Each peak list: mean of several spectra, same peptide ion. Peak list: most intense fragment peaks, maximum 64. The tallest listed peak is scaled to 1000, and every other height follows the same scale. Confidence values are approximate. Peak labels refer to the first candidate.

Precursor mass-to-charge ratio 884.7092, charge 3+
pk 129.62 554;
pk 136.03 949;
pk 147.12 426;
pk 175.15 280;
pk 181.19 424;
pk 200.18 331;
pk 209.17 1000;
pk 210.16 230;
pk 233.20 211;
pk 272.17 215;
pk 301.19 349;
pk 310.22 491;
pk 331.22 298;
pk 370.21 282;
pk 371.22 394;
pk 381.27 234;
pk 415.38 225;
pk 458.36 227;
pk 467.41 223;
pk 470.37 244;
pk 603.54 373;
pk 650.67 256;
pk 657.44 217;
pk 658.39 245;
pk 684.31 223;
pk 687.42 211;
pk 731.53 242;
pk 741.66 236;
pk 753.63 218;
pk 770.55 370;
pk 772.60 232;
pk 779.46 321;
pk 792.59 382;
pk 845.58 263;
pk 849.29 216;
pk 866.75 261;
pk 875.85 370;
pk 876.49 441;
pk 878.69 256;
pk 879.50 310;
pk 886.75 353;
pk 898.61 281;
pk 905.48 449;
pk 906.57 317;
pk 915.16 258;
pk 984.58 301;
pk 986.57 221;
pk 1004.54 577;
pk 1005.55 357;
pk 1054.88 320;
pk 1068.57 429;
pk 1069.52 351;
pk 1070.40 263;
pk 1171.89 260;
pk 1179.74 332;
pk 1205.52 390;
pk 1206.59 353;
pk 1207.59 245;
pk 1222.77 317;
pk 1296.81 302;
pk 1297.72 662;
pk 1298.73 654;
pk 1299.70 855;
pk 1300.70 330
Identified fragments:
y1 147.12
y3 381.27
y8 1069.52
y9 1206.59
y20^2 1222.77
b2 209.17
b4 470.37
b8^2 467.41
b9 1004.54
b14^2 792.59
b18^2 1054.88
b12-18^2 658.39
a2 181.19
y2 or b3 310.22
y19^2 or b20^2 1171.89
imm. Y 136.03
b9+i 1005.55
y8+i 1070.40
y9+i 1207.59
Candidate sequences:
#1 HATC[Carbamidomethyl]ANDYAIESIHYSC[Carbamidomethyl]N[Deamidated]YAYK: 80%
#2 HATC[Carbamidomethyl]AN[Deamidated]DYAIESIHYSC[Carbamidomethyl]NYAYK: 20%

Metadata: Sample: Zea mays. Fragmentation = HCD. The fragment scans are low resolution (about ±0.5 m/z).